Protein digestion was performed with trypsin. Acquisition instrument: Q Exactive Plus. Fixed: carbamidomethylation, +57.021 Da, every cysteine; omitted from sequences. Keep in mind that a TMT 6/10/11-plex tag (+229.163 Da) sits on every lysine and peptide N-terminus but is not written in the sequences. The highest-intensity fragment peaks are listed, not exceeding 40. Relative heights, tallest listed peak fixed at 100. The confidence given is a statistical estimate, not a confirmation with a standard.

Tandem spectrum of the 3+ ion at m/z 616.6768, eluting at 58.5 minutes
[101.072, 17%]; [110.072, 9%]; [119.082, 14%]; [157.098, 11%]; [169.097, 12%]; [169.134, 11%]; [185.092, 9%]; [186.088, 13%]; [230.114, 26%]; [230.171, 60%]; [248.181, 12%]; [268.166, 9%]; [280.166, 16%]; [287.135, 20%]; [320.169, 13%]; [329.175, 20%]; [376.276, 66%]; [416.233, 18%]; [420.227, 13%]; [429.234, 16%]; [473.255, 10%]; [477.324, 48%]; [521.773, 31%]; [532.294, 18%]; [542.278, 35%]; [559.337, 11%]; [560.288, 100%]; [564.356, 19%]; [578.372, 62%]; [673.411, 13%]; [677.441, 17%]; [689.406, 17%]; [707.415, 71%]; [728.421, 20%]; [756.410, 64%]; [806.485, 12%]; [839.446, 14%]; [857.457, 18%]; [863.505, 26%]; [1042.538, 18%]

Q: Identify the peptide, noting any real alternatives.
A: {"ADGSPVTQGVETTK": "99%"}

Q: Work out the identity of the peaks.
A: b4 at 560.288, y4 at 707.415, y1 at 376.276, b6 at 756.410, y3 at 578.372, cleaved tag at 230.171, y2 at 477.324, b4-H2O at 542.278, int. TQ at 230.114, y6 at 863.505, int. TQG at 287.135, b2 at 416.233, b9 at 1042.538, b7 at 857.457, a4 at 532.294, y4-H2O at 689.406, Q immonium at 101.072, b7-H2O at 839.446, int. QG at 186.088, y5 at 806.485, int. GV at 157.098, b3 at 473.255, int. SP at 185.092